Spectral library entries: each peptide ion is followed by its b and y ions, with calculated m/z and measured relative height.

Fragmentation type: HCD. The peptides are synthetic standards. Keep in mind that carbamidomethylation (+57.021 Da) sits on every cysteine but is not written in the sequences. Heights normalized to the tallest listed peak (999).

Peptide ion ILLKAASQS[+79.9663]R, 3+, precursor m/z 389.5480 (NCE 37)
175.119	999 = y1
227.175	569 = b2
699.282	180 = y6
827.377	140 = y7

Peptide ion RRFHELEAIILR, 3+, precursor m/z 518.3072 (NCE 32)
175.119	999 = y1
288.203	190 = y2
299.172	140 = b4²⁺
363.693	589 = b5²⁺
401.287	250 = y3
484.757	340 = b7²⁺
514.371	240 = y4
520.275	539 = b8²⁺
576.817	989 = b9²⁺
585.408	380 = y5
633.359	689 = b10²⁺
689.901	280 = b11²⁺
698.907	150 = y11²⁺
714.451	619 = y6
827.535	290 = y7
956.578	220 = y8

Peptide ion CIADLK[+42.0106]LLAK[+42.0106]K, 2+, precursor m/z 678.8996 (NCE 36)
147.113	270 = y1
274.122	919 = b2
317.218	859 = y2
345.159	300 = b3
388.255	929 = y3
460.186	350 = b4
501.340	749 = y4
573.270	90 = b5
614.424	649 = y5
743.376	40 = b6
784.529	529 = y6
897.613	310 = y7
1012.640	400 = y8
1083.677	999 = y9

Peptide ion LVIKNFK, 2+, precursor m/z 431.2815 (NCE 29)
147.113	60 = y1
213.160	300 = b2
294.181	50 = y2
325.205	140 = y5²⁺
326.244	10 = b3
374.739	220 = y6²⁺
408.224	250 = y3
536.319	270 = y4
568.382	10 = b5
649.403	999 = y5
715.450	10 = b6
748.472	240 = y6

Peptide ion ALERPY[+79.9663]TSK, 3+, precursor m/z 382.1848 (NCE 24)
147.113	60 = y1
185.128	110 = b2
234.145	30 = y2
235.640	20 = b4²⁺
335.193	10 = y3
338.141	40 = y5²⁺
416.192	170 = y6²⁺
470.272	10 = b4
480.713	999 = y7²⁺
537.255	909 = y8²⁺
578.222	10 = y4
675.275	120 = y5

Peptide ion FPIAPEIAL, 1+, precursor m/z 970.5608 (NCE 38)
132.102	40 = y1
203.139	210 = y2
245.128	999 = b2
316.223	60 = y3
358.213	400 = b3
429.250	859 = b4
526.302	30 = b5
542.318	160 = y5
613.356	30 = y6
655.345	110 = b6

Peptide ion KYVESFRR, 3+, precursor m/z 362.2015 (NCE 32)
175.119	180 = y1
283.164	170 = y4²⁺
347.685	90 = y5²⁺
397.219	380 = y6²⁺
478.288	10 = y3
478.751	999 = y7²⁺
565.320	50 = y4
694.363	90 = y5
793.432	20 = y6

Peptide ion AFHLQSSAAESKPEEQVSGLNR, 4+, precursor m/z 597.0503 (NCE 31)
175.119	40 = y1
273.653	80 = y5²⁺
289.162	60 = y2
323.188	10 = y6²⁺
356.172	80 = b3
386.193	20 = b7²⁺
402.246	80 = y3
421.711	40 = b8²⁺
457.230	20 = b9²⁺
459.267	340 = y4
469.256	80 = b4
521.751	10 = b10²⁺
538.258	20 = b15³⁺
546.299	999 = y5
564.786	80 = y10²⁺
596.962	30 = y17³⁺
597.314	410 = b5
628.833	40 = y11²⁺
642.978	10 = b18³⁺
645.368	250 = y6
672.349	120 = y12²⁺
684.346	70 = b6
736.871	120 = y13²⁺
742.362	30 = b14²⁺
771.378	70 = b7
772.389	190 = y14²⁺
806.884	120 = b15²⁺
807.908	80 = y15²⁺
842.416	140 = b8
851.424	20 = y16²⁺
870.913	150 = b16²⁺
894.940	10 = y17²⁺
902.469	30 = y8
913.453	110 = b9
920.447	10 = b17²⁺
1031.512	10 = y9
1042.495	80 = b10
1128.564	160 = y10
1257.622	20 = b12

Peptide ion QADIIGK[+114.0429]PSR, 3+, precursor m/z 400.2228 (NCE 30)
175.119	110 = y1
180.106	120 = y3²⁺
200.103	30 = b2
262.151	70 = y2
301.174	60 = y4²⁺
315.130	90 = b3
329.685	40 = y5²⁺
359.204	999 = y3
386.227	40 = y6²⁺
428.214	80 = b4
541.298	20 = b5
601.342	90 = y4
658.363	360 = y5
771.447	70 = y6

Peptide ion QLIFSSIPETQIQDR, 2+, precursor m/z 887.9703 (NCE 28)
175.119	30 = y1
242.150	170 = b2
355.234	180 = b3
418.204	30 = y3
493.749	20 = y8²⁺
502.302	40 = b4
531.289	20 = y4
589.334	20 = b5
659.347	30 = y5
676.366	40 = b6
760.395	30 = y6
789.451	20 = b7
889.437	20 = y7
986.490	999 = y8
1099.574	80 = y9
1186.606	120 = y10
1273.638	150 = y11
1420.707	180 = y12
1533.791	50 = y13

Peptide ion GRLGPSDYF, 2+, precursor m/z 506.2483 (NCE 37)
166.086	340 = y1
214.130	30 = b2
327.214	20 = b3
329.150	30 = y2
384.235	50 = b4
568.320	40 = b6
683.347	999 = b7
846.410	60 = b8

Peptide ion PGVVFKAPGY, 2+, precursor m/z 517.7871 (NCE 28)
155.081	919 = b2
182.081	170 = y1
239.103	30 = y2
254.150	999 = b3
336.155	949 = y3
350.213	10 = b7²⁺
353.218	370 = b4
391.216	20 = y7²⁺
398.739	80 = b8²⁺
407.193	340 = y4
427.250	50 = b9²⁺
500.287	120 = b5
535.287	240 = y5
628.382	90 = b6
682.356	679 = y6
699.419	300 = b7
781.424	559 = y7
853.493	50 = b9
880.493	140 = y8
937.514	310 = y9

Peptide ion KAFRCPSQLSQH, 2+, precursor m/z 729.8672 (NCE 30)
156.077	999 = y1
284.135	90 = y2
347.208	10 = b3
371.167	240 = y3
484.251	90 = y4
488.245	50 = b8²⁺
503.309	60 = b4
544.787	80 = b9²⁺
588.303	90 = b10²⁺
612.310	20 = y5
630.301	90 = y10²⁺
652.332	280 = b11²⁺
663.340	60 = b5
665.820	110 = y11²⁺
699.342	30 = y6
796.395	60 = y7
847.424	30 = b7
956.425	30 = y8
975.483	90 = b8
1088.567	160 = b9
1112.527	10 = y9
1175.599	120 = b10
1259.595	20 = y10
1303.658	270 = b11